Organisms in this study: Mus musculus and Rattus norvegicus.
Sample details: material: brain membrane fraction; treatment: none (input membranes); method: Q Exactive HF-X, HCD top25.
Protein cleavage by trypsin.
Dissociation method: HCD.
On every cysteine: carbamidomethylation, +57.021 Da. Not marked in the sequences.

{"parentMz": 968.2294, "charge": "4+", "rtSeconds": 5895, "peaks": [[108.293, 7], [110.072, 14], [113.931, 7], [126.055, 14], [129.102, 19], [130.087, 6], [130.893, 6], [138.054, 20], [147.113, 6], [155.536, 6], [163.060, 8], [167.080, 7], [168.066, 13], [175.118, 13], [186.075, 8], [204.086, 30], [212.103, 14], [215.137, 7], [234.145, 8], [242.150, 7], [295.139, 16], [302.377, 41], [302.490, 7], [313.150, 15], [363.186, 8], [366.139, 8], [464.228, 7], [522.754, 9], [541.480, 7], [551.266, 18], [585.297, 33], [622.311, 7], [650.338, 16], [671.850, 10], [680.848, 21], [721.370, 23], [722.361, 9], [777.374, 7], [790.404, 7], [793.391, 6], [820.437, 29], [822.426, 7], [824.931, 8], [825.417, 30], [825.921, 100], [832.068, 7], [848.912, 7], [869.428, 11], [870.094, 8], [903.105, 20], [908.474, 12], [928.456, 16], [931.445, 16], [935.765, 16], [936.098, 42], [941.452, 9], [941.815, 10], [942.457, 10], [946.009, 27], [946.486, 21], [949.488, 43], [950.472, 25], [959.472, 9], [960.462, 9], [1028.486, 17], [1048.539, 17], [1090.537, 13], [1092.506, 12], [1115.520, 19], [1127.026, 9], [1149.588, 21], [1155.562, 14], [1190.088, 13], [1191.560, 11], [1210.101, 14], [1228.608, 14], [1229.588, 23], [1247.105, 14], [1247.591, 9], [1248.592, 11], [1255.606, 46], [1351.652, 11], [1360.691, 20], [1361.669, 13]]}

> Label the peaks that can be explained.
147.113 y1+, 234.145 y2+, 363.186 y3+, 464.228 y4+, 551.266 y5+, 650.338 y6+, 721.370 y7+, 820.437 y8+, 949.488 y9+, 1048.539 y10+, 1149.588 y11+, 1360.691 y13+, 680.848 y13++, 959.472 y18++, 1247.591 y23++, 832.068 y23+++, 522.754 b9++, 1191.560 b10+, 1090.537 b19++, 1255.606 b22++, 941.452 b25+++, 129.102 y1-H2O+, 130.087 y1-NH3+, 931.445 y9-H2O+, 671.850 y13-H2O++, 950.472 y18-H2O++, 1190.088 b21-NH3++, 1247.105 b22-NH3++, 295.139 internal PNT-H2O, 313.150 internal PNT, 110.072 imm. H

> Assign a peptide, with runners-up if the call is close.
#1 HKDSLSNYVFQGQHPLTLNESNPNTVEVAVSTESK | 99%